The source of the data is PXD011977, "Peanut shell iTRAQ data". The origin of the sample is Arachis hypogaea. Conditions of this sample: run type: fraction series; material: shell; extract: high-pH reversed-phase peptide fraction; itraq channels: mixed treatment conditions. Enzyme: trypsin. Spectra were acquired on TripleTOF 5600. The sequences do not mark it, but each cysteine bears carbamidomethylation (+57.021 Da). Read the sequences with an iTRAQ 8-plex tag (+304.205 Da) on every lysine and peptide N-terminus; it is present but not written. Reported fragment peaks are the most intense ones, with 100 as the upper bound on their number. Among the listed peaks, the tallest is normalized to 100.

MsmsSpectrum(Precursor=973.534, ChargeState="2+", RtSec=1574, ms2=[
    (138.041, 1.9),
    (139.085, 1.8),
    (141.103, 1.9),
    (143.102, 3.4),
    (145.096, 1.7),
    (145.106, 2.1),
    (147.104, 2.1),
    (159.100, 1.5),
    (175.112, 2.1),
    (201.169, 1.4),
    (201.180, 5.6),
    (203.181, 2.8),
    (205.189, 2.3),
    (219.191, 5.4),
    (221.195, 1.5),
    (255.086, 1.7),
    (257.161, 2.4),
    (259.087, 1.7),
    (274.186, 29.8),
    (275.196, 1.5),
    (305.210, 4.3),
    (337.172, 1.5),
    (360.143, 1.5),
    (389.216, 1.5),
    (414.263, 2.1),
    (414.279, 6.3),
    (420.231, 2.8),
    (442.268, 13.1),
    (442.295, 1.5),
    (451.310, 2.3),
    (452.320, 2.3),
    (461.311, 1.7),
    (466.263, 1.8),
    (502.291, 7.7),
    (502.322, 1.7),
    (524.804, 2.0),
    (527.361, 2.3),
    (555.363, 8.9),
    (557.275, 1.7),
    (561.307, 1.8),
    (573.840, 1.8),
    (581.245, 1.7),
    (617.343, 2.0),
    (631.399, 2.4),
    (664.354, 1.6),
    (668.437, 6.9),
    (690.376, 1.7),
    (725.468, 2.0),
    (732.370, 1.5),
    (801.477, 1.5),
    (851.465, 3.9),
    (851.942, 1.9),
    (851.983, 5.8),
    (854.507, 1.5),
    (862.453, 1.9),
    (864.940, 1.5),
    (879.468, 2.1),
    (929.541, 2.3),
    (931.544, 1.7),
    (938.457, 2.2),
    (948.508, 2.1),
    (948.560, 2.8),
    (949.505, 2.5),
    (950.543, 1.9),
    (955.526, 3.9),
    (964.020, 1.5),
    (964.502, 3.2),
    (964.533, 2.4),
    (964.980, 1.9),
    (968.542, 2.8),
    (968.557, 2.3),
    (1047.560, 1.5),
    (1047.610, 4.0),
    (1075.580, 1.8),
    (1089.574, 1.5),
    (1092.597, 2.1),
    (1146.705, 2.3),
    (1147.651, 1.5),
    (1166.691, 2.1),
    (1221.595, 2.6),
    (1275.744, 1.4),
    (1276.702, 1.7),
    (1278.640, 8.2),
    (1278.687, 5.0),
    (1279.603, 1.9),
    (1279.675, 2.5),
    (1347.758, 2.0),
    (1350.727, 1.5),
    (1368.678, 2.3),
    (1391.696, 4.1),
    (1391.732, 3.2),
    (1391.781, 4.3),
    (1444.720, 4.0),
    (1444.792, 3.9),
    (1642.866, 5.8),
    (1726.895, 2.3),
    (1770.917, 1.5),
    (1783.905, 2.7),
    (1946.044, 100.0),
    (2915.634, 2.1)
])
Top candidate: HLIGENVVYDIDVR
Chance of being right: 99%
Other candidates: nothing close
Modified residues: only the fixed ones | Monoisotopic mass: 1945.0576 Da | Explained intensity: 28% | Bond coverage: 11 of 13 | Measured neutral mass: 1945.053 Da
Annotation: 274.19 y2; 442.27 b1; 555.36 b2; 1278.64 y11; 502.29 y4; 668.44 b3; 414.28 a1; 1444.79 b10; 1391.73 y12; 968.54 b6; 1221.60 y10; 257.16 y2-NH3; 964.53 parent-H2O++; 527.36 a2; 1166.69 b8; 879.47 y7; 725.47 b4; 950.54 b6-H2O; 389.22 y3; 854.51 b5